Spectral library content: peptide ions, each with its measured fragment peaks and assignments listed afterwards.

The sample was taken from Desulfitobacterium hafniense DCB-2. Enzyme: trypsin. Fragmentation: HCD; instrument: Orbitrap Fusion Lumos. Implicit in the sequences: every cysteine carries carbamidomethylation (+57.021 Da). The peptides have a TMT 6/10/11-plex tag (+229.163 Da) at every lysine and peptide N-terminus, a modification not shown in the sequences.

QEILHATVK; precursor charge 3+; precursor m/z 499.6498
110.072	100	H immonium
178.254	8	?
181.110	5	int HA-CO
209.105	10	int HA
230.172	31	tag ion
251.152	3	int LH
277.171	3	?
286.687	3	?
301.246	5	?
329.241	6	?
353.238	3	?
358.232	9	b1
367.233	3	?
376.279	44	y1
377.709	7	?
392.751	5	y5^2
403.762	3	?
411.759	5	?
424.749	3	?
425.757	9	b5^2
442.327	9	?
447.317	6	?
459.281	7	a2
461.275	3	b6^2
464.830	3	?
475.349	21	y2
487.276	57	b2
502.794	3	b7-H2O^2
543.376	3	?
558.387	3	y3-H2O
572.366	12	a3
576.397	44	y3
590.376	3	?
600.361	67	b3
629.425	6	y4-H2O
647.435	48	y4
685.451	7	a4
713.446	77	b4
746.467	3	?
784.494	7	y5
ID confidence: confident, 99%

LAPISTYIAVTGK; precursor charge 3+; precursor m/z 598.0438
101.072	6	?
120.082	15	?
136.077	100	Y immonium
178.251	58	?
178.257	11	?
230.172	64	tag ion
256.178	12	?
301.247	7	?
329.242	15	?
343.258	7	b1
376.280	28	y1
414.296	32	b2
428.311	11	?
433.302	37	y2
479.290	6	?
499.350	23	?
516.375	10	?
534.350	34	y3
547.314	8	?
564.340	21	?
624.436	9	b4
627.409	77	?
633.420	20	y4
635.378	27	?
693.456	11	b5-H2O
704.458	14	y5
711.466	7	b5
762.479	7	?
763.438	18	?
790.473	48	?
794.505	29	b6-H2O
810.441	11	?
812.442	9	?
812.516	31	b6
874.469	15	?
891.497	10	?
903.559	15	?
948.590	7	?
975.580	15	b7
976.585	15	b7 M+1
ID confidence: confident, 99%

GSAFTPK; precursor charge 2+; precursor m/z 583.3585
173.151	5	?
176.161	6	?
186.155	7	?
188.162	10	?
230.173	94	tag ion
259.199	6	a1
287.195	12	b1
301.210	6	?
315.206	9	?
318.216	6	?
319.213	5	?
346.232	13	a2
374.228	23	b2
376.280	29	y1
417.270	20	a3
445.265	39	b3
455.287	6	?
473.333	100	y2
474.289	11	?
530.355	5	?
540.347	5	?
561.346	9	?
564.340	25	a4
574.382	16	y3
592.335	59	b4
611.386	6	?
649.356	15	?
665.388	22	a5
675.373	7	b5-H2O
693.383	49	b5
721.451	10	y4
792.488	5	y5
808.449	5	?
879.521	5	y6
936.549	13	?
990.569	5	?
1007.587	38	?
1008.583	38	?
1010.594	28	?
1011.593	29	?
ID confidence: confident, 99%